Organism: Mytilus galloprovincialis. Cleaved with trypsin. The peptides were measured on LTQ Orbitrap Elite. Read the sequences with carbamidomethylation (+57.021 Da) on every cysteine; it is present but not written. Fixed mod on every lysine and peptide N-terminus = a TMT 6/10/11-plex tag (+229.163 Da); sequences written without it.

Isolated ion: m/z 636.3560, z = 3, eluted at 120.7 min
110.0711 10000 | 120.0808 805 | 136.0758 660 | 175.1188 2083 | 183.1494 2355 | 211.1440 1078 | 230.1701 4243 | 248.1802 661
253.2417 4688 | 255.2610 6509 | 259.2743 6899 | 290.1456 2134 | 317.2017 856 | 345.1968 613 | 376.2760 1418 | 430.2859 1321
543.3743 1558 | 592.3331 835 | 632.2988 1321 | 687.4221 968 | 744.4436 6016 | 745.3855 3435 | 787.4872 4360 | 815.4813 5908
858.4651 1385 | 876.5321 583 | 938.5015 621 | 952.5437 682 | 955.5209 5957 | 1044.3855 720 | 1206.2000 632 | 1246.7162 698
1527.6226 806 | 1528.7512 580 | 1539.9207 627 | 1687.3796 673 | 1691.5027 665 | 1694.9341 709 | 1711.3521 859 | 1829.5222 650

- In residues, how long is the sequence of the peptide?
  Its length is 16 residues.

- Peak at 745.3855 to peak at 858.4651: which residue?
  The observed gap, 113.0796, agrees with the residue mass of leucine or isoleucine (L/I), 113.0841.

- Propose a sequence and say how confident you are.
  SLLSGGAHPILLNDDR 99%

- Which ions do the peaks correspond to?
  110.0711 = Imm-H, 175.1188 = y(1), 183.1494 = internal PI-CO, 211.1440 = internal PI, 230.1701 = whole tag, 290.1456 = y(2), 317.2017 = b(1), 430.2859 = b(2), 543.3743 = b(3), 632.2988 = y(5), 687.4221 = b(5), 744.4436 = b(6), 745.3855 = y(6), 787.4872 = a(7), 815.4813 = b(7), 858.4651 = y(7), 938.5015 = y(8)-NH3, 952.5437 = b(8), 955.5209 = y(8)